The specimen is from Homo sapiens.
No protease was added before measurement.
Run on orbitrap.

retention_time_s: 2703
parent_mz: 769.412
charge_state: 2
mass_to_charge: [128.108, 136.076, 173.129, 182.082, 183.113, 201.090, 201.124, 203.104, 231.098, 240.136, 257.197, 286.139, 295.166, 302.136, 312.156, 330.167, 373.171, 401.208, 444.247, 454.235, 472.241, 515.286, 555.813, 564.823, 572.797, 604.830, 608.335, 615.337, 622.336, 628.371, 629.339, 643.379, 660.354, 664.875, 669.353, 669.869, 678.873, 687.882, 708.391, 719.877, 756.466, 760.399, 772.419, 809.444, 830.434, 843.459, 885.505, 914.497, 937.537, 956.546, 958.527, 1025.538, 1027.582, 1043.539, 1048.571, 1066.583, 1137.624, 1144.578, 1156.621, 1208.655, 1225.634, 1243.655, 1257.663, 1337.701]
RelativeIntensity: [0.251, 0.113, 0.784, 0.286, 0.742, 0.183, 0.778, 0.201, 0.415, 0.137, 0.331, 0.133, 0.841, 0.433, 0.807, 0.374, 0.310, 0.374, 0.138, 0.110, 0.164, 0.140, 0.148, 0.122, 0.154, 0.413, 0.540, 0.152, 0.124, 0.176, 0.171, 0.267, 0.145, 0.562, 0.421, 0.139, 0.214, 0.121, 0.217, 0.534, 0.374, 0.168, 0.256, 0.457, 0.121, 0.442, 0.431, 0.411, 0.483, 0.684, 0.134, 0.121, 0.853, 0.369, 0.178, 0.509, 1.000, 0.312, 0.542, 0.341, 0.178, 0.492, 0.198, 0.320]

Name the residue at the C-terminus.
Tyrosine, written Y.

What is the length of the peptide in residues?
It has 14 residues.

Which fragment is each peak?
1137.624  y10
295.166  y2
312.156  b3-18
173.129  a2
201.124  b2
183.113  b2-18
719.877  y13(2+)
1066.583  y9
1243.655  b12
937.537  y8
809.444  y7
302.136  TEA internal
669.353  y12(2+)
231.098  TE internal
604.830  y11(2+)
330.167  b3
401.208  b4
1208.655  y11
1337.701  y12
1144.578  b11
373.171  TEAA internal
182.082  y1
708.391  y6
678.873  b13(2+)
203.104  TE-28 internal
1048.571  y9-18
1225.634  b12-18
760.399  parent-18(2+)
472.241  b5
572.797  b11(2+)
660.354  y12-18(2+)
669.869  b13-18(2+)
444.247  a5
958.527  b9
286.139  EGV internal
622.336  b12(2+)
830.434  b8
136.076  imm(Y)
454.235  b5-18

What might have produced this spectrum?
1) VTEAAEKTKEGVLY: secure, 99%

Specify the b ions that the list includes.
b2, b3, b4, b5, b8, b9, b11, b12 and b13.